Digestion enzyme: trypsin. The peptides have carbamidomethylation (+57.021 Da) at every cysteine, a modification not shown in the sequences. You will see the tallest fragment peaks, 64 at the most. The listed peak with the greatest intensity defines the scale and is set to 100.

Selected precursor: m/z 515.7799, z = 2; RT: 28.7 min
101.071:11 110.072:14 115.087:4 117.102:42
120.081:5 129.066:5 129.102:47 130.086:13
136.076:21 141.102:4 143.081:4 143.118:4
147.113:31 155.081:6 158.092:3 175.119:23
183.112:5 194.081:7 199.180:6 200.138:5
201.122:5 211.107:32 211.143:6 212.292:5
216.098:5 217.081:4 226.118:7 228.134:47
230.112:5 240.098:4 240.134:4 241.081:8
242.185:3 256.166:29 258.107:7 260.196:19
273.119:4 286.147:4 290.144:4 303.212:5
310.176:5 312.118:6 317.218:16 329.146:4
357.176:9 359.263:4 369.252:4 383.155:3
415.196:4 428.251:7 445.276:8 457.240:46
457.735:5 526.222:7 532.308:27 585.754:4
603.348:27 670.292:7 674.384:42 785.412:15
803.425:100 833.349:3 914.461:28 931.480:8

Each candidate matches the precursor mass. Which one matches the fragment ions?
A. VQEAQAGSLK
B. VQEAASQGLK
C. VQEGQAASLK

B: VQEAASQGLK.

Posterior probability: 99%
Peaks accounted for: 803.425 (y8) | 228.134 (b2) | 129.102 (y1-H2O) | 457.240 (y9-H2O^2) | 674.384 (y7) | 211.107 (b2-NH3) | 147.113 (y1) | 914.461 (y9-NH3) | 532.308 (y5) | 603.348 (y6) | 260.196 (y2) | 317.218 (y3) | 785.412 (y8-H2O) | 130.086 (y1-NH3) | 101.071 (immonium Q) | 357.176 (b3) | 931.480 (y9) | 445.276 (y4) | 258.107 (int. QE) | 428.251 (y4-NH3) | 457.735 (y9-NH3^2) | 230.112 (int. AAS) | 200.138 (a2) | 216.098 (int. SQ) | 115.087 (int. AA-CO) | 143.081 (int. AA) | 329.146 (int. QEA) | 240.098 (int. QE-H2O) | 273.119 (int. SQG) | 242.185 (y2-H2O)